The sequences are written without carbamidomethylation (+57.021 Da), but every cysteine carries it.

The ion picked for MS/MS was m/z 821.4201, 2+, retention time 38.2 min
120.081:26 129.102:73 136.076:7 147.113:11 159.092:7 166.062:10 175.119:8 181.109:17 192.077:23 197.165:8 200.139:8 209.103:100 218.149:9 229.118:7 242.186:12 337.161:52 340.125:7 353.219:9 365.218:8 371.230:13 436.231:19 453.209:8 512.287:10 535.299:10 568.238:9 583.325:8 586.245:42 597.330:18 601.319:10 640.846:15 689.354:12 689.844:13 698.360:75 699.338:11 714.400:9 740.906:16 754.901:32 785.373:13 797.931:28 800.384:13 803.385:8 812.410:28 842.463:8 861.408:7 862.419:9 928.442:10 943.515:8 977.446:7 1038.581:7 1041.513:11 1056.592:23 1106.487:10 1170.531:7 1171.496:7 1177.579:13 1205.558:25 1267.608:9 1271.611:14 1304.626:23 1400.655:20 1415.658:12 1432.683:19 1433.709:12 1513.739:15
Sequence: KLETELQTLHSDLD
Certainty: high, 99%
Modifications: none | Monoisotopic mass: 1640.8257 Da | Precursor mass error: -0.1 ppm | Matched intensity: 42% | Bond coverage: 12 of 13 | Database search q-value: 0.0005 | Source protein: Myosin heavy chain, muscle (PSYICH_LOCUS1747, A0A9P0CBR1) | Species: Psylliodes chrysocephalus | Measured neutral mass: 1640.826 Da | Peptide ends: one end was not made by the enzyme | Residues whose order the peaks leave open: T4-E5
Ions assigned:
* 698.360 = b12++
* 586.245 = y5
* 754.901 = b13++
* 812.410 = precursor-H2O++
* 1056.592 = b9
* 1400.655 = y12
* 597.330 = b10++
* 640.846 = b11++
* 1513.739 = y13
* 1271.611 = y11
* 689.844 = b12-NH3++
* 371.230 = b3
* 800.384 = y7
* 242.186 = b2
* 689.354 = b12-H2O++
* 1041.513 = y9
* 699.338 = y6
* 928.442 = y8
* 601.319 = b5
* 353.219 = b3-H2O
* 714.400 = b6
* 568.238 = y5-H2O
* 453.209 = LHSD internal
* 842.463 = b7
* 943.515 = b8
* 340.125 = HSD internal
* 1038.581 = b9-H2O
* 229.118 = y2-H2O

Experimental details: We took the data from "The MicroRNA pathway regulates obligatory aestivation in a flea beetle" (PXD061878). Organism(s): Psylliodes chrysocephalus. Conditions of this sample: material: whole body, adult females (pool of 4). Protease used: trypsin. MS instrument: Q Exactive | fragmentation: HCD.